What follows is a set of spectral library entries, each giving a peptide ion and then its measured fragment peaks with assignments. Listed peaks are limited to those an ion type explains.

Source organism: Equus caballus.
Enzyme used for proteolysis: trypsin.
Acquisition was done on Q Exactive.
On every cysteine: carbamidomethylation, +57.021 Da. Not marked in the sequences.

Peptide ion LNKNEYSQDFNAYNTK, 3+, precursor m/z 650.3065
130.0869 25% [y1-NH3]
136.0759 100% [imm Y]
147.1129 44% [y1]
248.1608 28% [y2]
345.1776 14% [y3-NH3]
362.2044 33% [y3]
525.2676 19% [y4]
596.3049 25% [y5]
710.3488 32% [y6]
857.4120 16% [y7]
972.4400 15% [y8]
Confidence: 0.99

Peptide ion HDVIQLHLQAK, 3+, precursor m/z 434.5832
130.0866 98% [y1-NH3]
147.1130 100% [y1]
201.1236 26% [y2-NH3]
218.1502 29% [y2]
253.0935 87% [b2]
329.1826 18% [y3-NH3]
334.1525 38% [b3-H2O]
346.2092 20% [y3]
352.1617 80% [b3]
459.2934 44% [y4]
465.2451 54% [b4]
593.3054 31% [b5]
596.3516 35% [y5]
706.3875 37% [b6]
Confidence: 0.99

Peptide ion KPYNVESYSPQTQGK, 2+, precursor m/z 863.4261
130.0864 44% [y1-NH3]
136.0759 47% [imm Y]
147.1132 47% [y1]
186.1236 43% [y2-H2O]
204.1346 100% [y2]
209.1290 30% [b2-NH3]
226.1188 52% [int PQ]
226.1557 51% [b2]
230.1137 18% [int QT]
233.1289 28% [int PY-CO]
261.1237 24% [int PY]
278.1137 16% [int YN]
309.1561 27% [int PQT-H2O]
314.1811 39% [y3-H2O]
315.1666 42% [y3-NH3]
327.1665 22% [int PQT]
332.1929 29% [y3]
371.2085 41% [b3-H2O]
375.1661 47% [int PYN]
389.2178 20% [b3]
433.2417 53% [y4]
474.2359 17% [int PYNV]
486.2353 20% [b4-NH3]
602.3293 18% [b5]
658.3525 88% [y6]
745.3857 44% [y7]
981.4647 20% [b8]
995.4792 24% [y9]
1068.4984 60% [b9]
1124.5225 31% [y10]
1337.6307 15% [y12]
Confidence: 0.99

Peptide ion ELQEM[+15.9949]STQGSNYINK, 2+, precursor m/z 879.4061
130.0867 14% [y1-NH3]
136.0758 21% [imm Y]
147.1130 26% [y1]
215.1392 43% [a2]
225.1239 31% [b2-H2O]
240.0985 8% [int QE-H2O]
242.1502 22% [int LQ]
244.1292 21% [y2-NH3]
258.1088 35% [int QE]
259.0749 14% [int EM[+15.9949]-H2O]
261.1559 100% [y2]
277.0856 17% [int EM[+15.9949]]
353.1815 55% [b3-H2O]
371.1925 15% [b3]
374.2403 28% [y3]
405.1439 15% [int QEM[+15.9949]]
482.2246 21% [b4-H2O]
537.3041 16% [y4]
795.4025 32% [y7]
906.4305 15% [y8-NH3]
1024.5043 14% [y9]
1111.5358 18% [y10]
Confidence: 0.95